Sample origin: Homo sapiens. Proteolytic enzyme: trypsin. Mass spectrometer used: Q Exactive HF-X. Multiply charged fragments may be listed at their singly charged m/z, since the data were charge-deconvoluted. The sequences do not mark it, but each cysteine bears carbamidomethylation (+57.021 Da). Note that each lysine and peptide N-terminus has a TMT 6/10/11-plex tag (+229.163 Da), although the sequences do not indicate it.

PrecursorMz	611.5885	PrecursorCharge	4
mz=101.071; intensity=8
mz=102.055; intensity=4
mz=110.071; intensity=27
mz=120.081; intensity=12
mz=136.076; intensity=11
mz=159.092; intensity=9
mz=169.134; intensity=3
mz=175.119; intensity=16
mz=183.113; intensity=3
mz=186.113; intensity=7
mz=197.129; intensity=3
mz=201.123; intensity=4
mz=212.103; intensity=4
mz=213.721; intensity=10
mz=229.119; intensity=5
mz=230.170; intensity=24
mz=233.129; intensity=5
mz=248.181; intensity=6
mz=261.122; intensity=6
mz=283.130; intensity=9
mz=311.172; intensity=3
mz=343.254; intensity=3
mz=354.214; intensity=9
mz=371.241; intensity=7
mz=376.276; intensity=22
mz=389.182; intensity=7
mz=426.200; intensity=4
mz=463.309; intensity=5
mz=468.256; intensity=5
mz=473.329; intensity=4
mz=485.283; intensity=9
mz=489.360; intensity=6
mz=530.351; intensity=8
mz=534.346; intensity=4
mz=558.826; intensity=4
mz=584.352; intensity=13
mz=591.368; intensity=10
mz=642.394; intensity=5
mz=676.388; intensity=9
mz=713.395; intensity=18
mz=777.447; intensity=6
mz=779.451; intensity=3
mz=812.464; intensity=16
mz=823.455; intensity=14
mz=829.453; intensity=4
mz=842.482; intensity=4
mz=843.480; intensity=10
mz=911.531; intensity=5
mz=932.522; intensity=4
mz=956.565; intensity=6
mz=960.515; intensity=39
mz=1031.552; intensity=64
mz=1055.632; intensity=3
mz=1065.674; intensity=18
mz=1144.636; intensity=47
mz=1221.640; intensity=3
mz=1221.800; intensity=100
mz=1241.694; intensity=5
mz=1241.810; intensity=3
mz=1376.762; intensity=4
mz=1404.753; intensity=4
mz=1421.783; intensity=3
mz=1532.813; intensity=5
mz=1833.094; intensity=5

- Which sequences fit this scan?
  AFLDFHALPYQVVEVNPVR (0.99)

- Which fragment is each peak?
  101.071 -> immonium Q | 102.055 -> immonium E | 110.071 -> immonium H | 120.081 -> immonium F | 136.076 -> immonium Y | 169.134 -> int. PV-CO | 175.119 -> y1 | 197.129 -> int. PV | 201.123 -> int. LD-CO | 212.103 -> int. NP | 229.119 -> int. LD | 230.170 -> whole tag | 233.129 -> int. PY-CO | 261.122 -> int. PY | 311.172 -> int. VNP | 354.214 -> y3-NH3 | 371.241 -> y3 | 389.182 -> int. PYQ | 468.256 -> y4-NH3 | 485.283 -> y4 | 584.352 -> y5 | 676.388 -> b4 | 713.395 -> y6 | 812.464 -> y7 | 823.455 -> b5 | 911.531 -> y8 | 932.522 -> a6 | 960.515 -> b6 | 1031.552 -> b7 | 1144.636 -> b8 | 1241.694 -> b9 | 1376.762 -> a10 | 1404.753 -> b10 | 1532.813 -> b11

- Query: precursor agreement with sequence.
  Calculated m/z: 611.5888; error: -0.6 ppm.

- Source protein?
  Prostaglandin E synthase 2 (PTGES2, Q9H7Z7), residues 118 to 136.